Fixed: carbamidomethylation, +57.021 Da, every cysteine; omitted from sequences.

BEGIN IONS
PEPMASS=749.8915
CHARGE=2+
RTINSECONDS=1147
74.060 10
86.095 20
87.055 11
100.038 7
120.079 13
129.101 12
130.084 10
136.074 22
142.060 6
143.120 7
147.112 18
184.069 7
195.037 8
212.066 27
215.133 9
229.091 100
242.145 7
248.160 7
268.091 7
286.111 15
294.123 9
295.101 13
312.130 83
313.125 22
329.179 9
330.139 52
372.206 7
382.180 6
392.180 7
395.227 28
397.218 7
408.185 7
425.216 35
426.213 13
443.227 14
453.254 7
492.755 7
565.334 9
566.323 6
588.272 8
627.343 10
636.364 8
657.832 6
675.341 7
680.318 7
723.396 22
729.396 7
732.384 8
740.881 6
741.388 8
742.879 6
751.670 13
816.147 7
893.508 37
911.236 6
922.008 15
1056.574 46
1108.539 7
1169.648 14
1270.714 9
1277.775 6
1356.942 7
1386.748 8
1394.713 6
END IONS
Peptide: NNTLYGLSAGIFTK
Confidence in the match: 99%
Alternatives: none found
Error: -9.5 ppm
Bond coverage: 10 of 13
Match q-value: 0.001
Neutral mass: 1497.768 Da
Specificity: one end was not made by the enzyme
Stretches of unproven order: G6-L7, G10-I11
What each peak is: Imm-T at 74.060 | Imm-L/I at 86.095 | a1 at 87.055 | Imm-F at 120.079 | y1-H2O at 129.101 | y1-NH3 at 130.084 | Imm-Y at 136.074 | y1 at 147.112 | b2-NH3 at 212.066 | b2 at 229.091 | y2 at 248.160 | b3-H2O at 312.130 | NTL internal at 329.179 | b3 at 330.139 | y3 at 395.227 | b4-H2O at 425.216 | b4 at 443.227 | y5 at 565.334 | b5-H2O at 588.272 | y12-NH3²⁺ at 627.343 | y6 at 636.364 | y7 at 723.396 | prec-H2O²⁺ at 740.881 | prec-NH3²⁺ at 741.388 | y9 at 893.508 | y10 at 1056.574 | y11 at 1169.648 | y12 at 1270.714

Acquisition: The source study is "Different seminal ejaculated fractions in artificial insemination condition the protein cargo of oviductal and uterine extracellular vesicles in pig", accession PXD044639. Taxonomy: Sus scrofa domesticus. Recorded for this sample: strain: Large White x Landrace crossbred sows; time: day 6 after onset of estrus or insemination; method: Agilent 6550 Q-TOF, reversed-phase C18, positive ESI, auto MS/MS. The peptides result from digestion with trypsin. Fragmentation method: CID.